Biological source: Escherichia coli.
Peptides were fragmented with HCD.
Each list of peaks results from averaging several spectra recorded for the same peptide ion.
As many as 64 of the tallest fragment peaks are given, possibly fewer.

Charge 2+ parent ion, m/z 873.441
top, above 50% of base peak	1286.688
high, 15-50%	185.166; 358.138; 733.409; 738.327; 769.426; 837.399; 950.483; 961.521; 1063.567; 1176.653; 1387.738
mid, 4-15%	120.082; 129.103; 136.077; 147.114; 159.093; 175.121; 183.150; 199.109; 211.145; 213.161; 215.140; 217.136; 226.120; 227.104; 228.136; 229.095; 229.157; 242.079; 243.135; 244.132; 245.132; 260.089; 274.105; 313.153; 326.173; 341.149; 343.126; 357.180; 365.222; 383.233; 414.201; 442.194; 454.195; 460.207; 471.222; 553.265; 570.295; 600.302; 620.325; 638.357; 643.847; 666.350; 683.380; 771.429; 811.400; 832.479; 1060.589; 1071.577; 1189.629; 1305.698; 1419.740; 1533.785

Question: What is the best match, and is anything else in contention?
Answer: GDSVTPEVEVLSNMIR
Conf.: 99%

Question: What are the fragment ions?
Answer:
175.121,y1 +R
620.325,y5
733.409,y6 +L
832.479,y7 +V
961.521,y8 +E
1060.589,y9 +V
1189.629,y10 +E
1286.688,y11 +P
643.847,y11^2+
1387.738,y12 +T
260.089,b3 +GDS
460.207,b5 +VT
242.079,b3-18
341.149,b4-18
442.194,b5-18
326.173,int. PEV

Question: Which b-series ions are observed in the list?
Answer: b3 and b5.

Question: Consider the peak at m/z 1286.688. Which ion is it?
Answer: m/z: 1286.688 | Ion: y11 | Description: the last 11 residues (PEVEVLSNMIR), charge 1+

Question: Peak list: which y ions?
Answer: y1, y5, y6, y7, y8, y9, y10, y11 and y12.